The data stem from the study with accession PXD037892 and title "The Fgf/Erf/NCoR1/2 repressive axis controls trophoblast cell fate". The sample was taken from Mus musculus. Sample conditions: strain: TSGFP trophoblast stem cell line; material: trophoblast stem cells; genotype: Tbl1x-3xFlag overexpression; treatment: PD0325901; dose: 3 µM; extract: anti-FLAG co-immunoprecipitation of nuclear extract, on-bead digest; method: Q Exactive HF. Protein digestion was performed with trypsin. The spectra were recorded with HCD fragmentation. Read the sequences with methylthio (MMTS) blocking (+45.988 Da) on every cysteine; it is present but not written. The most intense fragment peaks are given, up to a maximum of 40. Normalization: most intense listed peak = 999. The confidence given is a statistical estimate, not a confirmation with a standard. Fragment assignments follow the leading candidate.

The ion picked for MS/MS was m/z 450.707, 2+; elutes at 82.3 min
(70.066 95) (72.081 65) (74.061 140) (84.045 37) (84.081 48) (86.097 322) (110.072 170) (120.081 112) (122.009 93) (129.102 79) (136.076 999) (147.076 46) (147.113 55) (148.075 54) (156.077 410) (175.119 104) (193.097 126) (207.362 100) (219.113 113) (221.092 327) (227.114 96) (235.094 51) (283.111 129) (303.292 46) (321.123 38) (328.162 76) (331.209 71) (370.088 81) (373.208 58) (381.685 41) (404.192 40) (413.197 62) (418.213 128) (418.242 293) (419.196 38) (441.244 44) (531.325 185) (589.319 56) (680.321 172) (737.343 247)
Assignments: 175.119 is y1, 331.209 is y3, 418.242 is y4, 531.325 is y5, 680.321 is y6, 737.343 is y7, 221.092 is b2, 370.088 is b3, 193.097 is a2, 72.081 is imm V, 86.097 is imm L/I, 136.076 is imm Y
Top hit: YGCLSGVR
Confidence in the match: near certain, 99%
Chemical formula: C37H61N11O11S2
Explained intensity: 55%
Bond coverage: 6 of 7
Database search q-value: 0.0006
Organism: Mus musculus
Precursor neutral mass: 899.399 Da
Order not fixed by the main ion series: G6-V7